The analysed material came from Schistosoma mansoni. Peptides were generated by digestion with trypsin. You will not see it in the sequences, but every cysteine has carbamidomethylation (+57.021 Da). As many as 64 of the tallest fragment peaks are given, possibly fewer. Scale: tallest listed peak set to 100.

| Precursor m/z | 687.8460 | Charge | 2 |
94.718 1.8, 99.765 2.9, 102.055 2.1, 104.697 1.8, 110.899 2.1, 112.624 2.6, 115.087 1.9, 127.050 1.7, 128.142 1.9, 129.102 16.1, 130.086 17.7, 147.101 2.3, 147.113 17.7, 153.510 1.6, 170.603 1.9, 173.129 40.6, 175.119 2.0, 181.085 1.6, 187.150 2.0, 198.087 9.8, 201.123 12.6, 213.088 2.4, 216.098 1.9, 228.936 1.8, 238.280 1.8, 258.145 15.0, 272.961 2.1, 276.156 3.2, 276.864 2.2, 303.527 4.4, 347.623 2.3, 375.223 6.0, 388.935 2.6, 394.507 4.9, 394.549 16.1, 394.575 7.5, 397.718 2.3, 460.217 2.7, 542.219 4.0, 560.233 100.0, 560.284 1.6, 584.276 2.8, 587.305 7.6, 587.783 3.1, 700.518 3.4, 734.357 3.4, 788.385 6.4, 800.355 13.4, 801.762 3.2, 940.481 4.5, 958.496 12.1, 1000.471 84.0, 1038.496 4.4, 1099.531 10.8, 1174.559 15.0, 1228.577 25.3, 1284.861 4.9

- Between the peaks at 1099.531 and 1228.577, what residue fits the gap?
  Between the peaks lies a gap of 129.046, matching glutamate (E), for which the residue mass is 129.043.

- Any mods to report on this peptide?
  No, nothing to report.

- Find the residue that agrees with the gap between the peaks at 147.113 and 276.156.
  gap=129.043; residue=glutamate (E); residue mass=129.043

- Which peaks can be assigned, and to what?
  b9 1000.471, a2 173.129, b11 1228.577, y1-NH3 130.086, y1 147.113, y1-H2O 129.102, y10 1174.559, y2-H2O 258.145, b2 201.123, y8 958.496, b10 1099.531, y5 587.305, b7 788.385, y3 375.223, y8-H2O 940.481, y2 276.156, y10²⁺ 587.783, int(SESR) 460.217, int(PD) 213.088, imm E 102.055

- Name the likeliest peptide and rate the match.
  {"SLSESRQPDVEK": "high, 99%"}